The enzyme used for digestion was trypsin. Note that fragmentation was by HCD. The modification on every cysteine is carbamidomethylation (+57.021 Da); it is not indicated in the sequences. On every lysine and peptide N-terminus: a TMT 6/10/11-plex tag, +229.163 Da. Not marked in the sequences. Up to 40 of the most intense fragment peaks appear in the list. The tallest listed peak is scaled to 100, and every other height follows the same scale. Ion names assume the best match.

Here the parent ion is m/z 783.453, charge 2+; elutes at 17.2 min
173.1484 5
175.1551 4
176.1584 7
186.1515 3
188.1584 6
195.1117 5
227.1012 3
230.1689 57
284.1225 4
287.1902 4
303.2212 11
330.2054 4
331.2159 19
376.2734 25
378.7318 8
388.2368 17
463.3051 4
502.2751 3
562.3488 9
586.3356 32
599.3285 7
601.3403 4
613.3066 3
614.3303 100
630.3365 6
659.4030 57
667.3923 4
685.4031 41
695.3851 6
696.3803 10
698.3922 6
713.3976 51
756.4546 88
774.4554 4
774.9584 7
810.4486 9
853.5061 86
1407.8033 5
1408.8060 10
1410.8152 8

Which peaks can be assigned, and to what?
376.2734,y1 +K
562.3488,y2 +W
659.4030,y3 +P
756.4546,y4 +P
853.5061,y5 +P
331.2159,b1 +T
388.2368,b2 +G
614.3303,b4 +PE
713.3976,b5 +V
810.4486,b6 +P
695.3851,b5-18
303.2212,a1
586.3356,a4
685.4031,a5
195.1117,PP internal
227.1012,PE internal
284.1225,GPE internal
230.1689,cleaved tag

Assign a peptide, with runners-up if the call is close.
TGPEVPPPWK
How sure: 99%
Alternatives: -